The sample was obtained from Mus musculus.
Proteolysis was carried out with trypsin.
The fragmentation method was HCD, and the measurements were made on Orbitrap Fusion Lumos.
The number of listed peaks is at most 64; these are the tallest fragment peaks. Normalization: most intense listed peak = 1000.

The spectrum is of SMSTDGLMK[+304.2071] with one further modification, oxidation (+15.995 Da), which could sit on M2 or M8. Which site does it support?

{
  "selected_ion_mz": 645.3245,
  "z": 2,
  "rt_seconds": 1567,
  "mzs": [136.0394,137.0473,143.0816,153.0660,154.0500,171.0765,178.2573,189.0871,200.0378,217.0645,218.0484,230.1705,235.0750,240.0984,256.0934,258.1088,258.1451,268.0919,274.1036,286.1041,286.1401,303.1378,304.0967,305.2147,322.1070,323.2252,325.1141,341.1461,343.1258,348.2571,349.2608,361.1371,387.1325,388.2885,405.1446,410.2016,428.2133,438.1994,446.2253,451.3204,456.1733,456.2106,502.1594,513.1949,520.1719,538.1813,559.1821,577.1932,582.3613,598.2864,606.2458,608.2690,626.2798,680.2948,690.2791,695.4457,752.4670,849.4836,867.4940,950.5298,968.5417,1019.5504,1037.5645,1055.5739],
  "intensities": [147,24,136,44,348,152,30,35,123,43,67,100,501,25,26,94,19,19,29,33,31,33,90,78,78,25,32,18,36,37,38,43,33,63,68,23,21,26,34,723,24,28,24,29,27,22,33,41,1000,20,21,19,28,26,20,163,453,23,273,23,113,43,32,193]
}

A modification at M2 accounts for b2 at 235.0750, y2 at 582.3613 and y4 at 752.4670, whereas one at M8 does not. The modification is on M2: SM[+15.9949]STDGLMK[+304.2071].

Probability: 99%
Fragment ions:
y2: 582.3613
y1: 451.3204
b2: 235.0750
y4: 752.4670
y5: 867.4940
y7: 1055.5739
y3: 695.4457
b2-64: 171.0765
y6: 968.5417
b3-64: 258.1088
b3-18: 304.0967
tag ion: 305.2147
b3: 322.1070
b4-18: 405.1446
b2-18: 217.0645
internal-STDG: 361.1371
b6-18: 577.1932
internal-ST: 189.0871
y7-18: 1037.5645
internal-DGL: 286.1401
internal-TDG: 274.1036
b5-18: 520.1719
internal-TDG-18: 256.0934
y6-18: 950.5298
y5-18: 849.4836
b5: 538.1813
b7-18: 690.2791